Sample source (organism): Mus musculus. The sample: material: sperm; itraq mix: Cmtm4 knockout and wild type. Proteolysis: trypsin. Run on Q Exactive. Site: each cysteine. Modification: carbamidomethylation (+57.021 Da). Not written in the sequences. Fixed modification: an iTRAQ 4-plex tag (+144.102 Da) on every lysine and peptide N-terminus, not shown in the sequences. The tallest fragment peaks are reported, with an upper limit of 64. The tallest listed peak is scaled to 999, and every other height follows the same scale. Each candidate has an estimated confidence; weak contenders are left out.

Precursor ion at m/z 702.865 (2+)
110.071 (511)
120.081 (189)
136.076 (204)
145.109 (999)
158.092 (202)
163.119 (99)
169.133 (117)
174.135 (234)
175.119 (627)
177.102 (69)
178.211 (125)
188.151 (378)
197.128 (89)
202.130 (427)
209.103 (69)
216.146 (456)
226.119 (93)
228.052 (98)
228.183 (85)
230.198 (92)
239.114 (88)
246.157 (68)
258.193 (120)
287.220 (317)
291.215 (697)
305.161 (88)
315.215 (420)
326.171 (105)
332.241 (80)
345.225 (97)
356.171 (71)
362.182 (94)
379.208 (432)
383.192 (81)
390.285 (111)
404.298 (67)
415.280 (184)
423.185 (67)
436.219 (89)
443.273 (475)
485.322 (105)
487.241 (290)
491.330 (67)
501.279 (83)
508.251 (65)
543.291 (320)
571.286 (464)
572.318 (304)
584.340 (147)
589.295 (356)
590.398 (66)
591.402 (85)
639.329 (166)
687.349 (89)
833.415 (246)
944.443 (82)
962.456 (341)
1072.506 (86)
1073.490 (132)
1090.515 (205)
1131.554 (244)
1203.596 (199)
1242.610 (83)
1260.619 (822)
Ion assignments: 175.12 y_1; 379.21 y_3; 508.25 y_4; 833.42 y_7; 962.46 y_8; 1090.52 y_9; 1203.60 y_10; 202.13 b_1; 315.22 b_2; 443.27 b_3; 572.32 b_4; 158.09 y_1-17; 305.16 y_2-17; 362.18 y_3-17; 687.35 y_6-17; 944.44 y_8-18; 1072.51 y_9-18; 1073.49 y_9-17; 174.14 a_1; 287.22 a_2; 415.28 a_3; 326.17 internal EPV; 383.19 internal PVEG; 120.08 immonium F; 145.11 cleaved tag
Putative IDs:
1) GLQEEPVEGFR - 99%
Explained intensity: 47%
Backbone bonds with an ion: 7 of 10
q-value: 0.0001